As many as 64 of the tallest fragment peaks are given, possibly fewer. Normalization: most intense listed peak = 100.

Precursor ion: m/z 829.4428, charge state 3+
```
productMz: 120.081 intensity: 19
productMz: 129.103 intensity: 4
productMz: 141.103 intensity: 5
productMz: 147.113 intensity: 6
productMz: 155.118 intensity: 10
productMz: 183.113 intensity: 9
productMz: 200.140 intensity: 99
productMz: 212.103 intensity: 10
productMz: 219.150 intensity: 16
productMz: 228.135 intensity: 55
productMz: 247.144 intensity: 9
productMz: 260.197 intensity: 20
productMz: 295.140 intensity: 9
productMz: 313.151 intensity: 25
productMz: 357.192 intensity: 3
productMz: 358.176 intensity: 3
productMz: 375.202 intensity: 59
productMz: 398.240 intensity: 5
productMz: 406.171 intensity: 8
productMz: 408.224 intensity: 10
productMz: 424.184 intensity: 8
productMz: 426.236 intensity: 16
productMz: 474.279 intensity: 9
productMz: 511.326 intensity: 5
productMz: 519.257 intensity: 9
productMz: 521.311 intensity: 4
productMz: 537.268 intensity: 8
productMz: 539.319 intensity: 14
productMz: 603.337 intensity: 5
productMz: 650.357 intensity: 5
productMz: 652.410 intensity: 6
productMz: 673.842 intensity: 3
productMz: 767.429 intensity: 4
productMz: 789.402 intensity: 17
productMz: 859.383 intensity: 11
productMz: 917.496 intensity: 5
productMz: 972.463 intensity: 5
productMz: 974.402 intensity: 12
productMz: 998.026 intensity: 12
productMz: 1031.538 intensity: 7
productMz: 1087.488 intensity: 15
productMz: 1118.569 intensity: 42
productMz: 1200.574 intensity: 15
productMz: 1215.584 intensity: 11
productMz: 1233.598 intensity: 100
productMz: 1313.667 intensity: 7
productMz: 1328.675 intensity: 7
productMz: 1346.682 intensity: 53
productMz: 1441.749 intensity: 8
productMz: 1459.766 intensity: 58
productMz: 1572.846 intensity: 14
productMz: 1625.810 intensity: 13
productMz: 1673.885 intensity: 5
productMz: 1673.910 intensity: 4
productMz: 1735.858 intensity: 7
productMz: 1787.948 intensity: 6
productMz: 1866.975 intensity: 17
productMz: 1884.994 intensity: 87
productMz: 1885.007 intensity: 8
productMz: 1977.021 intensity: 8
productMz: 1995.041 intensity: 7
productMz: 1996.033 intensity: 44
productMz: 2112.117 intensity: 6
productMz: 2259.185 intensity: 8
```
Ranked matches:
#1 NIFVQPNTILIN(deam)SNKGEEVDLK, 99%
Calculated monoisotopic mass: 2485.3064 Da
Precursor mass error: +0.1 ppm
Intensity explained: 75%
Species: Trichoplusia ni
Measured neutral mass: 2485.307 Da
Assignments:
- 147.113: y1+ +K
- 260.197: y2+ +L
- 603.337: y5+ +EVD
- 789.402: y7+ +GE
- 917.496: y8+ +K
- 1031.538: y9+ +N
- 1118.569: y10+ +S
- 1233.598: y11+ +N(deam)
- 1346.682: y12+ +I
- 673.842: y12++
- 1459.766: y13+ +L
- 1572.846: y14+ +I
- 1673.885: y15+ +T
- 1787.948: y16+ +N
- 1884.994: y17+ +P
- 2259.185: y20+ +FVQ
- 228.135: b2+ +NI
- 375.202: b3+ +F
- 2112.117: b19+
- 129.103: y1-H2O+
- 1215.584: y11-H2O+
- 1328.675: y12-H2O+
- 1441.749: y13-H2O+
- 357.192: b3-H2O+
- 358.176: b3-NH3+
- 1866.975: b17-NH3+
- 200.140: a2+
- 212.103: int. PN
- 219.150: int. FV-CO
- 247.144: int. FV
- 295.140: int. PNT-H2O
- 313.151: int. PNT
- 426.236: int. PNTI
- 539.319: int. PNTIL
- 120.081: imm F

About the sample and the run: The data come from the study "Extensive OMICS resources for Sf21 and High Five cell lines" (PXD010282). Species in the dataset: Spodoptera frugiperda and Trichoplusia ni. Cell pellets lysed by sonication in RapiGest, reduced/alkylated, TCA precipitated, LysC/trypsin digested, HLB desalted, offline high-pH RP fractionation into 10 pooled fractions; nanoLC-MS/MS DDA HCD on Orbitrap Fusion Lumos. Sample conditions: strain: High Five; material: cells; extract: tryptic peptides, high pH reversed-phase prefractionated; method: MaxQuant Andromeda peak list, HCD FTMS. Proteins were proteolysed with trypsin. Peaks come from MaxQuant's processed lists, in which most multiply charged fragments are given as 1+.